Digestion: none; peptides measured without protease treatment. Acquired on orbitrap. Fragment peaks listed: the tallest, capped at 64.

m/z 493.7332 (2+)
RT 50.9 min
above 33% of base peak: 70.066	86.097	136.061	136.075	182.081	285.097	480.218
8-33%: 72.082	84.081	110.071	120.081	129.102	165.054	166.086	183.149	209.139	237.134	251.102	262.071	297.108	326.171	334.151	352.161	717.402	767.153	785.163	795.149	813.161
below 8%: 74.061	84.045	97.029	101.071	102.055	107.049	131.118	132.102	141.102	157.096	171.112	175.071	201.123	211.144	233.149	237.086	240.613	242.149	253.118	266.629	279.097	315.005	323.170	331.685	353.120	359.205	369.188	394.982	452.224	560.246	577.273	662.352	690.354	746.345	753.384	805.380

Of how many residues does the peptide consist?
8 amino acid residues.

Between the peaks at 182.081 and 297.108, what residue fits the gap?
With a residue mass of 115.027, aspartate (D) matches the gap of 115.027.

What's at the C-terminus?
That is tyrosine (Y).

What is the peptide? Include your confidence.
1. HVDQPIDY: 99%

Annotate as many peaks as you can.
182.081,y1 +Y
297.108,y2 +D
237.134,b2 +HV
352.161,b3 +D
480.218,b4 +Q
240.613,b4^2
577.273,b5 +P
690.354,b6 +I
805.380,b7 +D
279.097,y2-H2O
334.151,b3-H2O
560.246,b5-NH3
209.139,a2
452.224,a4
183.149,int PI-CO
211.144,int PI
326.171,int PID
70.066,immonium P
72.082,immonium V
84.045,immonium Q-NH3
86.097,immonium L/I
101.071,immonium Q
110.071,immonium H
136.075,immonium Y

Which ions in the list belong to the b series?
b2, b3, b4, b5, b6 and b7.

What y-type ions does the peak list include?
y1 and y2.

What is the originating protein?
Adenomatous polyposis coli protein (APC, P25054), residues 1172 to 1179.

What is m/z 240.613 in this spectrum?
What appears at m/z 240.613 is b4^2, namely the first 4 residues (HVDQ), charge 2+.